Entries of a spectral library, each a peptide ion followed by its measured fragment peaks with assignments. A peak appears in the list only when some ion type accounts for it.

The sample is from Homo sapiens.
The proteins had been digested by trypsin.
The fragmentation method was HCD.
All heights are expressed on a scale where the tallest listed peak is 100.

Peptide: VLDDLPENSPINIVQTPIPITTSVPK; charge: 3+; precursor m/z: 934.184
101.071 9 immonium Q
102.055 5 immonium E
129.102 16 y1-H2O
147.113 8 y1
183.149 24 internal LP-CO
185.164 24 a2
200.139 8 internal IN-CO
201.123 5 internal LD-CO
211.143 16 internal LP
213.159 33 b2
227.102 4 internal PE
228.134 21 internal IN
229.118 13 internal LD
230.113 13 internal QT
244.165 31 y2
312.191 8 internal TPI
325.187 18 internal PIN
328.186 26 b3
341.145 7 internal PEN
344.144 32 internal LDD
421.752 15 y8++
428.176 7 internal PENS
438.270 4 internal PINI
443.213 66 b4
457.227 21 internal LDDL
528.302 30 a5
537.339 4 internal PINIV
556.297 46 b5
599.341 9 internal PITTSV
632.363 12 y6
638.313 8 internal PENSPI
842.497 51 y8
983.469 10 b9
1052.634 100 y10
1114.119 13 y21-H2O++
1153.681 29 y11
1264.717 12 y12-NH3
1281.745 24 y12
1307.644 17 b12
1420.719 10 b13
Reliability: confident

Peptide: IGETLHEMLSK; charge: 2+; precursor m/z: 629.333
102.055 19 immonium E
110.071 24 immonium H
129.102 65 y1-H2O
130.086 33 y1-NH3
143.117 13 a2
147.113 55 y1
171.113 56 b2
187.071 11 internal GE
216.133 15 y2-H2O
234.144 71 y2
270.108 12 internal GET-H2O
288.119 20 internal GET
300.156 17 b3
347.228 19 y3
383.192 19 b4-H2O
401.202 20 b4
429.230 10 y7++
478.270 25 y4
479.754 24 y8++
511.233 16 internal LHEM
535.266 19 y9-H2O++
544.277 16 y9++
563.781 18 y10-H2O++
572.786 100 y10++
607.312 34 y5
620.320 14 precursor-H2O++
651.345 10 b6
726.362 11 y6-H2O
744.370 81 y6
780.395 18 b7
857.452 31 y7
883.436 9 a8
911.430 34 b8
958.503 37 y8
1024.512 18 b9
1087.550 13 y9
1144.564 42 y10
Reliability: fairly confident

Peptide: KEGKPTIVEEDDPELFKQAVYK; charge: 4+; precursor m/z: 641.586
120.080 15 immonium F
129.102 100 y1-H2O
130.085 18 y1-NH3
136.075 48 immonium Y
147.112 39 y1
310.175 41 y2
312.191 14 internal PTI
368.719 11 y6++
443.259 21 b4
608.339 14 y5
611.842 51 y10++
671.327 12 b12++
736.430 14 y6
754.443 18 b7
791.386 13 y13++
855.910 16 y14++
883.501 20 y7
996.582 12 y8
1222.675 30 y10
Reliability: confident